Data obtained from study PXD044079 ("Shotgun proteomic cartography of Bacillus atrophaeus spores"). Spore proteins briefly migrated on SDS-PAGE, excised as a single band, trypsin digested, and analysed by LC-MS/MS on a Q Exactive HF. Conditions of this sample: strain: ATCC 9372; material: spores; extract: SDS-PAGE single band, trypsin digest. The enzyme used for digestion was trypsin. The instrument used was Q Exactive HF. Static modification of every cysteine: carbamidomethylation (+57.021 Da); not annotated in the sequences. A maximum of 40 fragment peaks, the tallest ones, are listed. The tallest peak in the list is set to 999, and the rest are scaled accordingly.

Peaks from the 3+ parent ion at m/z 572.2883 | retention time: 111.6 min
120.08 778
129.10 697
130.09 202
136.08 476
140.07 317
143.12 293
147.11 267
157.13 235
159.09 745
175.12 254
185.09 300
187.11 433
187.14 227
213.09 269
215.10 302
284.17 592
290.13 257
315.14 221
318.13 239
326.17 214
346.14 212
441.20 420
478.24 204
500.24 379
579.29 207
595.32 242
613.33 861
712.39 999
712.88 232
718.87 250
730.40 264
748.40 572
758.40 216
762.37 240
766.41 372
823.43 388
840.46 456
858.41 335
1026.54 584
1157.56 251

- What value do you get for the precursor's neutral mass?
  M = (m/z − 1.00728) × 3 = 1713.843 Da.

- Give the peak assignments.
  147.11 (y1 +K); 284.17 (y2 +H); 500.24 (y4 +TD); 613.33 (y5 +I); 712.39 (y6 +V); 840.46 (y7 +Q); 1026.54 (y8 +W); 1157.56 (y9 +M); 579.29 (y9(2+)); 129.10 (y1-H2O); 130.09 (y1-NH3); 595.32 (y5-H2O); 823.43 (y7-NH3); 213.09 (b2-H2O); 326.17 (b3-H2O); 441.20 (b4-H2O); 187.11 (internal DV-CO); 215.10 (internal DV); 290.13 (internal MW-CO); 315.14 (internal WQ); 318.13 (internal MW); 346.14 (internal DVM); 159.09 (W immonium)

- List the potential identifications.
  ETLDVMWQVITDHK 0.99

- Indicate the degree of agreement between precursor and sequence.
  By calculation the m/z is 572.2871, which means an error of +2.0 ppm.